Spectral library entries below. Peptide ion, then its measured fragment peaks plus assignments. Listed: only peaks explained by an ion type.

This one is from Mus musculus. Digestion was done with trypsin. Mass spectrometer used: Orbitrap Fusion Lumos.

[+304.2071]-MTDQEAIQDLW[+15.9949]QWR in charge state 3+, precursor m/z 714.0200
158.092 ... 8 y(1)-NH3, 159.091 ... 8 immonium W, 175.118 ... 31 y(1), 242.149 ... 6 int. IQ, 244.092 ... 22 int. DQ,
258.108 ... 10 int. QE, 305.214 ... 24 intact tag, 357.176 ... 16 int. IQD, 361.197 ... 19 y(2), 408.259 ... 10 a(1),
436.254 ... 54 b(1), 472.229 ... 8 y(3)-NH3, 489.255 ... 20 y(3), 519.290 ... 9 b(2)-H2O, 537.301 ... 34 b(2),
634.317 ... 18 b(3)-H2O, 652.328 ... 80 b(3), 673.319 ... 100 y(4)-H2O, 691.329 ... 22 y(4), 752.391 ... 9 a(4),
780.386 ... 73 b(4), 804.413 ... 55 y(5), 881.432 ... 11 a(5), 909.428 ... 81 b(5), 919.440 ... 45 y(6),
980.465 ... 68 b(6), 1030.475 ... 18 y(7)-NH3, 1047.497 ... 45 y(7), 1093.549 ... 10 b(7), 1160.581 ... 20 y(8),
1231.617 ... 12 y(9)
Estimated probability: 90%

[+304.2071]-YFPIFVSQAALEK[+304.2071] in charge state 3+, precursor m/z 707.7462
120.080 ... 58 immonium F, 136.075 ... 15 immonium Y, 183.148 ... 5 int. PI-CO, 211.143 ... 3 int. PI, 215.138 ... 3 int. LE-CO,
216.097 ... 8 int. SQ, 219.148 ... 6 int. FV-CO, 243.133 ... 3 int. LE, 247.143 ... 5 int. FV, 287.134 ... 7 int. SQA,
305.213 ... 22 intact tag, 316.164 ... 7 int. FVS-H2O, 334.175 ... 3 int. FVS, 440.281 ... 6 a(1), 451.318 ... 71 y(1),
468.276 ... 24 b(1), 562.350 ... 5 y(2)-H2O, 580.361 ... 33 y(2), 587.350 ... 3 a(2), 615.344 ... 69 b(2),
693.445 ... 21 y(3), 712.396 ... 29 b(3), 764.482 ... 20 y(4), 797.485 ... 10 a(4), 825.481 ... 100 b(4),
835.518 ... 10 y(5), 944.555 ... 8 a(5), 972.548 ... 57 b(5), 1071.617 ... 15 b(6), 1140.638 ... 4 b(7)-H2O,
1357.745 ... 10 b(9)
Estimated probability: 99%

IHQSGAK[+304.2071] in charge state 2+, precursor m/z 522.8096
110.071 ... 59 immonium H, 198.087 ... 2 int. QS-H2O, 216.098 ... 3 int. QS, 223.155 ... 27 a(2), 233.139 ... 6 b(2)-H2O,
251.150 ... 100 b(2), 266.124 ... 20 int. HQ, 305.214 ... 9 intact tag, 353.156 ... 3 int. HQS, 361.198 ... 7 b(3)-H2O,
362.182 ... 4 b(3)-NH3, 379.208 ... 22 b(3), 388.732 ... 7 y(5)-H2O²⁺, 451.319 ... 33 y(1), 457.258 ... 3 y(6)-H2O²⁺,
579.378 ... 25 y(3), 648.399 ... 4 y(4)-H2O, 666.409 ... 51 y(4), 776.457 ... 9 y(5)-H2O, 777.441 ... 17 y(5)-NH3,
794.468 ... 20 y(5), 931.527 ... 9 y(6)
Estimated probability: 98%